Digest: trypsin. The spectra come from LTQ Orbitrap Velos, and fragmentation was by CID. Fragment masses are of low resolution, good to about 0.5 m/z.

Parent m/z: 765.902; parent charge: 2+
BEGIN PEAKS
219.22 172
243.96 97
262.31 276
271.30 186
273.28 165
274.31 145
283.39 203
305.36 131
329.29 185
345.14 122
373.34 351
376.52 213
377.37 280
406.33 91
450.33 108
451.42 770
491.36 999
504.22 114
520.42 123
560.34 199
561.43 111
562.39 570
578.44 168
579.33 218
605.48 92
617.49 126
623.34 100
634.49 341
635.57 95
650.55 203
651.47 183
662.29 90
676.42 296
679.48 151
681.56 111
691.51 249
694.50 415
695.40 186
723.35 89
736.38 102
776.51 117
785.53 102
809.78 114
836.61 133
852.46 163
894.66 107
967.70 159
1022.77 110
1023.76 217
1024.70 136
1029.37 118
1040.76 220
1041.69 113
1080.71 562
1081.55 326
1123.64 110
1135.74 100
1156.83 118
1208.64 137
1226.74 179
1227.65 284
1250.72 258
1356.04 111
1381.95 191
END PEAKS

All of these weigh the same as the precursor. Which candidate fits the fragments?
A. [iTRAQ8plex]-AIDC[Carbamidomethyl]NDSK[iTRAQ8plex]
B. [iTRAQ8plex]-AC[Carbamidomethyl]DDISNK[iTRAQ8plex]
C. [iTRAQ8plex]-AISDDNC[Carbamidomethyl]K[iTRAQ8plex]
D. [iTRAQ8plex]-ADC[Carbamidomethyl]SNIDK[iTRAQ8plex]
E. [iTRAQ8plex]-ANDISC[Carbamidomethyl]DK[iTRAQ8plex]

[iTRAQ8plex]-ADC[Carbamidomethyl]SNIDK[iTRAQ8plex], listed as D.

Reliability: strong, 90%
Peak identities: 376.52: b1 | 451.42: y1 | 491.36: b2 | 578.44: y7^2 | 623.34: a3 | 679.48: y3 | 852.46: b5 | 1022.77: y6-H2O | 1023.76: y6-NH3 | 1024.70: y6-NH3 M+1 | 1040.76: y6 | 1041.69: y6 M+1 | 1080.71: b7 | 1081.55: b7 M+1